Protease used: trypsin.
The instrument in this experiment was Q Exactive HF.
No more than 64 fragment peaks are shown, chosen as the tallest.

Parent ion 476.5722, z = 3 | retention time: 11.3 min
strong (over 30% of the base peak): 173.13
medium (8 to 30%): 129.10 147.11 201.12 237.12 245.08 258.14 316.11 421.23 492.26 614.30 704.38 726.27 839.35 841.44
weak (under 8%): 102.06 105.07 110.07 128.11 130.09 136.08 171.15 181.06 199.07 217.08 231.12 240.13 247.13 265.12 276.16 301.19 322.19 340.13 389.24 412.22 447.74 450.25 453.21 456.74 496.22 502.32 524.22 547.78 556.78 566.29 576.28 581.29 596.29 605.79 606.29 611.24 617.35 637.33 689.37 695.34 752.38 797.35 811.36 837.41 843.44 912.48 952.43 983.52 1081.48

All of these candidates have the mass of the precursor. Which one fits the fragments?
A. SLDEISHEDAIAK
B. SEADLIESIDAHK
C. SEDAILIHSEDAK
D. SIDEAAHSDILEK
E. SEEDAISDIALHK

Answer: D
Counting the matched b and y ions gives 7 for A, 4 for B, 5 for C, 16 for D and 2 for E.

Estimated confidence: 99%
Identified fragments: 102.06: imm(E) | 110.07: imm(H) | 129.10: y1-H2O | 130.09: y1-NH3 | 147.11: y1 | 173.13: a2 | 201.12: b2 | 217.08: internal DE-CO | 245.08: internal DE | 258.14: y2-H2O | 276.16: y2 | 316.11: internal DEA | 340.13: internal HSD | 389.24: y3 | 412.22: y7-H2O²⁺ | 421.23: y7²⁺ | 447.74: y8-H2O²⁺ | 453.21: internal HSDI | 456.74: y8²⁺ | 492.26: y9²⁺ | 502.32: y4 | 547.78: y10-H2O²⁺ | 556.78: y10²⁺ | 605.79: y11-NH3²⁺ | 614.30: y11²⁺ | 617.35: y5 | 704.38: y6 | 811.36: b8 | 841.44: y7 | 912.48: y8 | 983.52: y9